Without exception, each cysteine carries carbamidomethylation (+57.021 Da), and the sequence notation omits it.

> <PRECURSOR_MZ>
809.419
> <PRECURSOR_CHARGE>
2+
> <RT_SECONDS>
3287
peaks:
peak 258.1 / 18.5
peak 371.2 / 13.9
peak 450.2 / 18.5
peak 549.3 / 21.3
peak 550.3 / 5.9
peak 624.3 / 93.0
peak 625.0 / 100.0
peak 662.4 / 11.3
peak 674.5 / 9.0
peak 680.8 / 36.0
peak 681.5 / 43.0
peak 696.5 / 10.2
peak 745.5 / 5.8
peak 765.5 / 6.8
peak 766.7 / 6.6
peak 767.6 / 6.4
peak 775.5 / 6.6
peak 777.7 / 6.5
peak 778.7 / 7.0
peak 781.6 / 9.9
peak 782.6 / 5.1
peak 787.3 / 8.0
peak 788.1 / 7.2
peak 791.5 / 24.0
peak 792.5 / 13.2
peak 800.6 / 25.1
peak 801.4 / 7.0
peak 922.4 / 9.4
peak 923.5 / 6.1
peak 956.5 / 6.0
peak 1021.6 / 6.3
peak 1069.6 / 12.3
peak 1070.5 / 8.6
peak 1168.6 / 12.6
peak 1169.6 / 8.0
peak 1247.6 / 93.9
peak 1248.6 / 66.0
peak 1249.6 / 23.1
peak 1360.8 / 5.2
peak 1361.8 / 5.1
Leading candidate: AWLPEVM[Oxidation]ILVCDR
Posterior probability: 99%
Monoisotopic mass: 1616.8055 Da
Share of listed intensity explained: 63%
Bond coverage: 8 of 12
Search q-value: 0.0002
Observed mass: 1616.823 Da
Order taken from the database: A1-W2, P4-E5, C11-R13
Fragment assignments:
258.1 b2
371.2 b3
450.2 y3 or b4-H2O
549.3 y4
550.3 y4 iso1
624.3 y10++
662.4 y5
680.8 y11++
696.5 b6
775.5 y6
800.6 precursor-H2O++
922.4 y7
923.5 y7 iso1
956.5 b8
1021.6 y8
1069.6 b9
1070.5 b9 iso1
1168.6 b10
1169.6 b10 iso1
1247.6 y10
1248.6 y10 iso1
1360.8 y11
1361.8 y11 iso1

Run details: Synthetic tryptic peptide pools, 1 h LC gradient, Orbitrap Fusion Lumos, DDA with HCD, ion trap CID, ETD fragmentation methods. Conditions of this sample: run type: standard; material: synthetic tryptic peptide pool. Fragment ions were generated by CID. Fragment m/z values are accurate only to about 0.5. These are synthetic peptides, not a digest.